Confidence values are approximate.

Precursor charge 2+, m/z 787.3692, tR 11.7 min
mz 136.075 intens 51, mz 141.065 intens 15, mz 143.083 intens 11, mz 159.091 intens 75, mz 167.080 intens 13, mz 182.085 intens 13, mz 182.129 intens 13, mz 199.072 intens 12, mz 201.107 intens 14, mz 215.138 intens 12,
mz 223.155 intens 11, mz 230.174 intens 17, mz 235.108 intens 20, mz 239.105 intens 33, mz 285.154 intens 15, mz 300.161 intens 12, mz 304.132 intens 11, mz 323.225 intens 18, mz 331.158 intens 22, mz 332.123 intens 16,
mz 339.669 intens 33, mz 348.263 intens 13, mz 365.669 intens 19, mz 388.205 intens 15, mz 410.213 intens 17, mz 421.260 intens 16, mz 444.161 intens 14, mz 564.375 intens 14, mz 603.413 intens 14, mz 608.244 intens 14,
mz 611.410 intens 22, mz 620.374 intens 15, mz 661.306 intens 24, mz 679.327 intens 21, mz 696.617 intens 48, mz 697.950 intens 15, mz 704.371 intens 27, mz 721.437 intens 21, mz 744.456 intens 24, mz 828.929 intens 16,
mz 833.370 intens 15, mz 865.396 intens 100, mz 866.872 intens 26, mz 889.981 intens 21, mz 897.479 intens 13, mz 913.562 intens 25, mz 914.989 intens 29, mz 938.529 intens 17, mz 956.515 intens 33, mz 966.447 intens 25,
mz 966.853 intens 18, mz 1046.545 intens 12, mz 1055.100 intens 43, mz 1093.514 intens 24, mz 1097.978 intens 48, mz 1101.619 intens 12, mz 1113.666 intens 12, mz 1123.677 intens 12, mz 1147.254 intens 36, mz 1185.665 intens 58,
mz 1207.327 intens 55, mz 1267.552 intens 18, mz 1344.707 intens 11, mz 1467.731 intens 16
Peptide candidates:
1. (tmtpro)-DDGSWEVIEGY - 35%
Neutral mass: 1572.724 Da
Assigned peaks: imm(Y) (136.075) | imm(W) (159.091) | y2 (239.105) | b4-H2O (661.306) | b4 (679.327) | b5 (865.396) | b7 (1093.514)

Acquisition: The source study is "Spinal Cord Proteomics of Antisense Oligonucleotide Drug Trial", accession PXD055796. Organism of origin: Homo sapiens. Experimental condition: run type: fraction series; material: spinal cord tissue; extract: high-pH reversed-phase peptide fraction; fraction: 25. Digestion: trypsin. The fragmentation method was HCD, and the measurements were made on Orbitrap Astral.